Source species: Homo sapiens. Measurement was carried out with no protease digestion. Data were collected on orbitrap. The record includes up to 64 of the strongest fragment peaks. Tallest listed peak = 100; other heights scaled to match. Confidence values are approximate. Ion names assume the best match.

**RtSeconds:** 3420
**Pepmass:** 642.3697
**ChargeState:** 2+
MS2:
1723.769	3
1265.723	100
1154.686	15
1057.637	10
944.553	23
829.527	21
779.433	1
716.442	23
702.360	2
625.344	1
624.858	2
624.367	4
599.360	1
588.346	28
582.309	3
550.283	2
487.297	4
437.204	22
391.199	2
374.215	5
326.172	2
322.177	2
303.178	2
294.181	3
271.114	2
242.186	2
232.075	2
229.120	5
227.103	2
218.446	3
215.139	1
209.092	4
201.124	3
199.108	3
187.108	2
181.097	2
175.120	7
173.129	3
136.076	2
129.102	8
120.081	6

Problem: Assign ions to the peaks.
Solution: 175.120 is y1 | 303.178 is y2 | 374.215 is y3 | 487.297 is y4 | 588.346 is y5 | 716.442 is y6 | 829.527 is y7 | 944.553 is y8 | 1057.637 is y9 | 1154.686 is y10 | 227.103 is b2 | 209.092 is b2-H2O | 322.177 is b3-H2O | 437.204 is b4-H2O | 550.283 is b5-H2O | 779.433 is b7-H2O | 199.108 is a2 | 201.124 is int. ID-CO | 215.139 is int. TI | 229.120 is int. ID | 242.186 is int. LK | 326.172 is int. PID

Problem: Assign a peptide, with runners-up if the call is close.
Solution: EPIDLKTIAQR
Est. probability: 0.99
Could also be: none

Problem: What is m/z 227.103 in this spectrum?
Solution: Ion b2 is the peak at m/z 227.103: the first 2 residues (EP), charge 1+.

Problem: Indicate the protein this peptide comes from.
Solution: Protein polybromo-1 (PBRM1, Q86U86), residues 226 to 236.

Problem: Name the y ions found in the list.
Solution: y1, y2, y3, y4, y5, y6, y7, y8, y9 and y10.